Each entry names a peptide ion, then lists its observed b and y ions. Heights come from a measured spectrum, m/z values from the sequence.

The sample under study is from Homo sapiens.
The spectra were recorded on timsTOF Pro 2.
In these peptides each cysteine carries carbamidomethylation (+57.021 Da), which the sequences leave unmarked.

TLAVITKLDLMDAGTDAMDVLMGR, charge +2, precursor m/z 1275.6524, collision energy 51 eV
BEGIN PEAKS
	286.176; 100 "b3"
	575.333; 41 "y5"
	599.376; 20 "b6"
	690.360; 24 "y6"
	1351.598; 48 "y13"
	1385.771; 80 "b13"
END PEAKS

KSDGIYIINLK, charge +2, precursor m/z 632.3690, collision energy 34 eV
BEGIN PEAKS
	216.134; 15 "b2"
	260.197; 42 "y2"
	331.161; 21 "b3"
	374.240; 94 "y3"
	388.183; 20 "b4"
	487.324; 94 "y4"
	501.267; 63 "b5"
	600.408; 68 "y5"
	664.330; 70 "b6"
	763.471; 100 "y6"
	777.414; 91 "b7"
	876.555; 36 "y7"
	890.498; 59 "b8"
	933.577; 34 "y8"
	1004.541; 23 "b9"
	1048.604; 41 "y9"
	1117.625; 11 "b10"
	1135.636; 71 "y10"
END PEAKS

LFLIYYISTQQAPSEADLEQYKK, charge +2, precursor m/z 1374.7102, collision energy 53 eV
BEGIN PEAKS
	374.244; 78 "b3"
	487.328; 90 "b4"
	695.372; 48 "y5"
	813.455; 64 "b6"
	1307.648; 100 "y11"
	1378.685; 54 "y12"
END PEAKS